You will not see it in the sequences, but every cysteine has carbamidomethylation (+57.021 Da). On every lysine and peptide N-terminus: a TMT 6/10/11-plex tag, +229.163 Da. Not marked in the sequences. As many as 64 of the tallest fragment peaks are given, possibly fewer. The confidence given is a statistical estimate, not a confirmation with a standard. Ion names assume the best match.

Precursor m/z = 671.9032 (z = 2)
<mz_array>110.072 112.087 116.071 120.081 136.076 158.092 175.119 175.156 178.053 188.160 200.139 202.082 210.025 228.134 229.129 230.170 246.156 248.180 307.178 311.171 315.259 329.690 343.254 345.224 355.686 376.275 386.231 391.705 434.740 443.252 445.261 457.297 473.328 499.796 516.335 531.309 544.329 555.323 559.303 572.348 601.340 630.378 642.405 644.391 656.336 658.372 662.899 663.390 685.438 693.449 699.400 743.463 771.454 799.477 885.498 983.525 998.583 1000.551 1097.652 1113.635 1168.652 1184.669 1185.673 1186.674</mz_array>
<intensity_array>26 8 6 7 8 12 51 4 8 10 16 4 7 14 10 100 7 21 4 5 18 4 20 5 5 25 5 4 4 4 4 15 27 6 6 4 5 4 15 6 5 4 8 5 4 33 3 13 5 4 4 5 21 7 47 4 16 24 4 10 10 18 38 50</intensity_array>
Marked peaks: 112.087: immonium R-NH3, 158.092: y_1-NH3, 175.119: y_1, 229.129: y_2-NH3, 230.170: whole tag, 246.156: y_2, 315.259: a_1, 343.254: b_1, 345.224: y_3, 457.297: b_2, 516.335: a_3, 544.329: b_3, 555.323: y_5-NH3, 572.348: y_5, 630.378: a_4, 658.372: b_4, 662.899: parent-H2O 2+, 663.390: parent-NH3 2+, 685.438: y_6, 743.463: a_5, 771.454: b_5, 799.477: y_7, 885.498: b_6, 983.525: y_9-NH3, 998.583: b_7, 1000.551: y_9, 1097.652: b_8
Candidate sequences:
  LNSNLNLVAR (0.99)
PTMs: only the fixed ones
Mass error: -1.0 ppm
Explained intensity: 53%
Cleavages seen: 9 of 9

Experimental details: Cleaved with trypsin.